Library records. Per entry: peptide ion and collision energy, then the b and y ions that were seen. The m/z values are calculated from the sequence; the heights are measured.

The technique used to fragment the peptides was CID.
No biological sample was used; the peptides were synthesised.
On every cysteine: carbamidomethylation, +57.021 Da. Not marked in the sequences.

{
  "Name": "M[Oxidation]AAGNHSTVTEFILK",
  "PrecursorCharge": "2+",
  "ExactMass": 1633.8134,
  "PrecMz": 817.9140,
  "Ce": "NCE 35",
  "masses": [786.320,708.878,1037.588,631.777,1174.647,1375.631,520.349,750.440,1115.479,558.243,950.556,1262.547,598.240,673.359,688.319,744.861,885.388,1345.711,1488.715,260.197,373.281,649.392,685.272,849.508,587.827,1288.690],
  "heights": [100,11,10,9,6,6,5,5,5,4,4,4,3,3,3,3,3,3,3,2,2,2,2,2,1,1],
  "annotation": ["b8","y13++","y9","b12++","y10","b13","y4","y6","b11","b11++","y8","b12","b6","y12++","b13++","b14++","b9","y12","b14","y2","y3","y5","b7","y7","y10++","y11"]
}

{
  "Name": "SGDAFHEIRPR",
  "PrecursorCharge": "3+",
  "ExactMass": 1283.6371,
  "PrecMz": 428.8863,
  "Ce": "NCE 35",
  "masses": [570.799,513.286,271.182,478.193,404.233,599.310,260.088,744.295,145.061,335.703,331.125,541.357,272.172,615.252,175.119,555.770,670.399],
  "heights": [100,83,74,71,62,40,24,21,12,11,8,6,5,4,2,1,1],
  "annotation": ["y9++","y8++","y4++","b5","y6++","y10++","b3","b7","b2","y5++","b4","y4","y2","b6","y1","b10++","y5"]
}

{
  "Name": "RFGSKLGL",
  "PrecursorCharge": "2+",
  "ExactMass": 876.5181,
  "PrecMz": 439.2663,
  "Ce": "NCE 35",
  "masses": [576.325,345.208,373.719,689.409,430.302,189.123,302.207,448.230,721.424,746.431,132.102,361.198,304.177,517.334,574.356,288.666],
  "heights": [100,74,72,64,41,36,16,12,10,9,7,5,3,3,3,2],
  "annotation": ["b5","b6++","b7++","b6","y4","y2","y3","b4","y7","b7","y1","b3","b2","y5","y6","b5++"]
}

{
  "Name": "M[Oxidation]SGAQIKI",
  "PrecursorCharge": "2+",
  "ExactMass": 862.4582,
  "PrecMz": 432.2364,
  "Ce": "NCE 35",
  "masses": [604.276,260.197,629.398,366.689,732.371,373.281,235.075,491.192,716.430,132.102,501.340,358.719,572.377,286.692,363.133,292.096,251.173,315.203],
  "heights": [100,89,64,51,37,34,33,17,17,16,14,13,13,11,11,5,3,3],
  "annotation": ["b6","y2","y6","b7++","b7","y3","b2","b5","y7","y1","y4","y7++","y5","y5++","b4","b3","y4++","y6++"]
}

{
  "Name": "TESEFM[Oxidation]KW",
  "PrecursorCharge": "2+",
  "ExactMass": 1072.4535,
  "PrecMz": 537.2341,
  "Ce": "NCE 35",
  "masses": [843.371,231.098,869.371,627.296,333.192,205.097,480.228,756.339,447.172,422.189,435.189,741.276,318.130,594.241,486.710],
  "heights": [100,39,18,17,11,10,9,8,6,5,5,5,4,3,2],
  "annotation": ["y6","b2","b7","y4","y2","y1","y3","y5","b4","y6++","b7++","b6","b3","b5","y7++"]
}

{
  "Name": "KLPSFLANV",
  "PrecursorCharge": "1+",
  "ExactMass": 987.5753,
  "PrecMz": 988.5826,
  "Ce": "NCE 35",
  "masses": [747.404,757.461,871.504,860.488,686.424,573.340,426.271,563.319,416.250,650.351],
  "heights": [100,35,34,21,18,7,2,2,1,1],
  "annotation": ["y7","b7","b8","y8","b6","b5","b4","y5","y4","y6"]
}